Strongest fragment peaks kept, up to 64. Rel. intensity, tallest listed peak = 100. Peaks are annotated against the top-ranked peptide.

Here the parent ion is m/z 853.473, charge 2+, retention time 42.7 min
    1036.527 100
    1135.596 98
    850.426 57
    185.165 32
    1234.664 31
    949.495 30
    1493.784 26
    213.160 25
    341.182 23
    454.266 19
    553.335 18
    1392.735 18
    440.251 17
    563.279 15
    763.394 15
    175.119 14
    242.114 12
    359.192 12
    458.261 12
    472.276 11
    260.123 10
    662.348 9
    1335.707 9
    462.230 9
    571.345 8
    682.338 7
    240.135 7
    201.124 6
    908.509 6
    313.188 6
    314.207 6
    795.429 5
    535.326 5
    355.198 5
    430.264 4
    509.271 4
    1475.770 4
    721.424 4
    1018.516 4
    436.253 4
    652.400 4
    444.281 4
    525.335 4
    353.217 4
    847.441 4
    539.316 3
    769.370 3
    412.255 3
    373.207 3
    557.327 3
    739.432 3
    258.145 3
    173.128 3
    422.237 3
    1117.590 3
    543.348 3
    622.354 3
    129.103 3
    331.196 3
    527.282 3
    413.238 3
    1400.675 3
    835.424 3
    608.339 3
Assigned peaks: y1 +R = 175.119; y4 +GTE = 462.230; y5 +T = 563.279; y6 +V = 662.348; y7 +T = 763.394; y8 +S = 850.426; y9 +V = 949.495; y10 +S = 1036.527; y11 +V = 1135.596; y12 +V = 1234.664; y13 +T = 1335.707; y14 +G = 1392.735; y15 +T = 1493.784; b2 +IV = 213.160; b3 +T = 314.207; b5 +GT = 472.276; b6 +V = 571.345; y10-H2O = 1018.516; y11-H2O = 1117.590; y15-H2O = 1475.770; b4-H2O = 353.217; b5-H2O = 454.266; b6-H2O = 553.335; b7-H2O = 652.400; b8-H2O = 739.432; a2 = 185.165; a5 = 444.281; a6 = 543.348; internal VT-CO = 173.128; internal VT = 201.124; internal VTG-H2O = 240.135; internal TGT-H2O = 242.114; internal VTG = 258.145; internal TGT = 260.123; internal VTGT = 359.192; internal VSVS = 373.207
First choice: IVTGTVVSVSTVTGTER - 0.99
Chemical formula: C72H128N20O27; Calculated mass: 1704.9258 Da; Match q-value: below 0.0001; Protein match: Futalosine hydrolase (mqnB, Q0RB31); Location: 225-241; Species: Frankia alni; Measured neutral mass: 1704.931 Da

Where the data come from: The sample originates from Frankia alni ACN14a. Experimental condition: strain: ACN14a. enzyme=trypsin. The spectra were recorded on Q Exactive.